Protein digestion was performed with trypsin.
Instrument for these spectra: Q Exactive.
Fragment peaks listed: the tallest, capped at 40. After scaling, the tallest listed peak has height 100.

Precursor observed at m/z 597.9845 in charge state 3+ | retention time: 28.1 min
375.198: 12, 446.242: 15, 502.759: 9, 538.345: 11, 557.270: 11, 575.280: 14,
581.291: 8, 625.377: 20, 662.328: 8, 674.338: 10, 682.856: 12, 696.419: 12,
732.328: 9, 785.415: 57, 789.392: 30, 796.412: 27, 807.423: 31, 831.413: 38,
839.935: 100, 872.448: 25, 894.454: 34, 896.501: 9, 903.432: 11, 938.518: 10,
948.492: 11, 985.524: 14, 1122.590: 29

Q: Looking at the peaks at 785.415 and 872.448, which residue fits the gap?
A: The difference is 87.033, which corresponds to serine (S), residue mass 87.032.

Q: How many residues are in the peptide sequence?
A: It has 16 residues.

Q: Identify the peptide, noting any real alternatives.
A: ISNLQNHLSPLEANNK [firm]

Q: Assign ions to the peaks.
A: [(375.20, "y3"), (446.24, "y4"), (557.27, "y5-H2O"), (575.28, "y5"), (674.34, "y12-NH3(2+)"), (682.86, "y12(2+)"), (785.42, "y7"), (789.39, "b7-H2O"), (796.41, "y14(2+)"), (831.41, "y15-NH3(2+)"), (839.94, "y15(2+)"), (872.45, "y8"), (985.52, "y9"), (1122.59, "y10")]

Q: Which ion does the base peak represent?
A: m/z 839.935, ion y15(2+), the last 15 residues (SNLQNHLSPLEANNK), charge 2+.